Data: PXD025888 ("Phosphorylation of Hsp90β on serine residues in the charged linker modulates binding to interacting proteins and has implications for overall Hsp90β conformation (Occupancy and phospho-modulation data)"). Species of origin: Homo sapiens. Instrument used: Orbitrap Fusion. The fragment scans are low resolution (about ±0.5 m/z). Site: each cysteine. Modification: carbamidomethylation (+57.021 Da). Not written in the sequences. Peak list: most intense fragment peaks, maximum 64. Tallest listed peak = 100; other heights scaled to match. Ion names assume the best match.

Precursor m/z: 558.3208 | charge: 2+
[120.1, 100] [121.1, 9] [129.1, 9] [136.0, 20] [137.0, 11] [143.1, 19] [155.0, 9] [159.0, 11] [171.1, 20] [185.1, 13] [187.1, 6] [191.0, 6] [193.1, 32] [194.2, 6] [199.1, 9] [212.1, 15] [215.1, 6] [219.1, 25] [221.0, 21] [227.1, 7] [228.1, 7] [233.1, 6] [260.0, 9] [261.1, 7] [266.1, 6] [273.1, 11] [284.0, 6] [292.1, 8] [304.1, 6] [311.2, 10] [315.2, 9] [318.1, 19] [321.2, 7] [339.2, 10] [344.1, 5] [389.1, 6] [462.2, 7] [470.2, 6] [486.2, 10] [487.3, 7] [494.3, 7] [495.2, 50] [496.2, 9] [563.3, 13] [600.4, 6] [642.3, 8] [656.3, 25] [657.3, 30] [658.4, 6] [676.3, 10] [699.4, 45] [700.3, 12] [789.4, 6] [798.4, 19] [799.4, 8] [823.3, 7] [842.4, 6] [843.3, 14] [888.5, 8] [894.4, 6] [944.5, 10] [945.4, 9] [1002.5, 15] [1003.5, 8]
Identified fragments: 120.1: imm F, 495.2: y5, 699.4: y7, 171.1: b2, 143.1: a2, 798.4: y8, 318.1: b3, 1002.5: y10, 212.1: y2, 311.2: y3, 496.2: y5 13C, 155.0: y1, 1003.5: y10 13C, 642.3: y6, 799.4: y8 13C, 389.1: a4
Peptide call: IGFVGFPSVGK[Label:13C(6)15N(2)]
Reliability: 0.99
Modifications: a heavy SILAC label on K11; Monoisotopic mass: 1114.6266 Da; Precursor mass error: +0.4 ppm; Intensity explained: 42%; Backbone bonds with an ion: 9 of 10; From protein: Developmentally-regulated GTP-binding protein 1 (DRG1, Q9Y295); Protein positions: 67-77; Taxon: Homo sapiens; Neutral mass: 1114.627 Da